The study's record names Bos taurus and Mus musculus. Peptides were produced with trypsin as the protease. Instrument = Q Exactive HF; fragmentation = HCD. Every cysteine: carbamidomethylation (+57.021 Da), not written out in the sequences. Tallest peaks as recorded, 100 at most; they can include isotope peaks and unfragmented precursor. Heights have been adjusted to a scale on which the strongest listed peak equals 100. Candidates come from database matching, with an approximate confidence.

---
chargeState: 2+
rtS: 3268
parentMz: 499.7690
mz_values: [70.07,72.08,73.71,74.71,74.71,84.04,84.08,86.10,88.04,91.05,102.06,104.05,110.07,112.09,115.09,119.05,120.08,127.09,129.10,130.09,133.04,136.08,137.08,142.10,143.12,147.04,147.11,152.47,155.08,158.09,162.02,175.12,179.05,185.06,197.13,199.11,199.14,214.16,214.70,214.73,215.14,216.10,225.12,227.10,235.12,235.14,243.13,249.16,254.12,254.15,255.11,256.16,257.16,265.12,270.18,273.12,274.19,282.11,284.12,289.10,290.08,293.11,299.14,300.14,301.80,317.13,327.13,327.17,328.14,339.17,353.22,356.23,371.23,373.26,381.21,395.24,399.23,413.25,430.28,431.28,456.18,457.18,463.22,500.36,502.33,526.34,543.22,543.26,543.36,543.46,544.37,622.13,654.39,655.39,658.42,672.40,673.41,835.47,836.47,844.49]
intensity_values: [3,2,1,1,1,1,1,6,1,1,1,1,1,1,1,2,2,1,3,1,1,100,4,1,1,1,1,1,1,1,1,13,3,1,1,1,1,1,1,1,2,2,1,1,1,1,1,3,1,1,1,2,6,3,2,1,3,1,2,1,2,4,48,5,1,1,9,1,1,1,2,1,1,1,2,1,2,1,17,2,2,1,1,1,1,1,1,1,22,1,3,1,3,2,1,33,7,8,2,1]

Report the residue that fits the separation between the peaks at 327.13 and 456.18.
Taking the difference yields 129.05, in agreement with glutamate (E), residue mass 129.04.

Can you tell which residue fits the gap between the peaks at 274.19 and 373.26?
The spacing of 99.07 matches valine (V), whose residue mass is 99.07.

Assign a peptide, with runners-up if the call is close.
* YYELGVVR (near certain, 99%)

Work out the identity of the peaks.
72.08: imm. V, 84.04: imm. E-H2O, 86.10: imm. L/I, 102.06: imm. E, 112.09: imm. R-NH3, 136.08: imm. Y, 137.08: imm. Y isotope, 158.09: y1-NH3, 175.12: y1, 199.14: internal-VV, 215.14: internal-EL-CO, 225.12: internal-EL-H2O, 243.13: internal-EL, 256.16: internal-GVV, 257.16: y2-NH3, 265.12: internal-YE-CO, 270.18: internal-LGV, 274.19: y2, 293.11: internal-YE, 299.14: a2, 300.14: a2 isotope, 327.13: b2, 328.14: b2 isotope, 356.23: y3-NH3, 373.26: y3, 399.23: internal-ELGV, 413.25: y4-NH3, 430.28: y4, 431.28: y4 isotope, 456.18: b3, 457.18: b3 isotope, 463.22: internal-YELG, 526.34: y5-NH3, 543.36: y5, 544.37: y5 isotope, 654.39: y6-H2O, 672.40: y6, 673.41: y6 isotope, 835.47: y7, 836.47: y7 isotope

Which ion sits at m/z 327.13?
Ion: b2. m/z: 327.13. Corresponds to the first 2 residues (YY), charge 1+.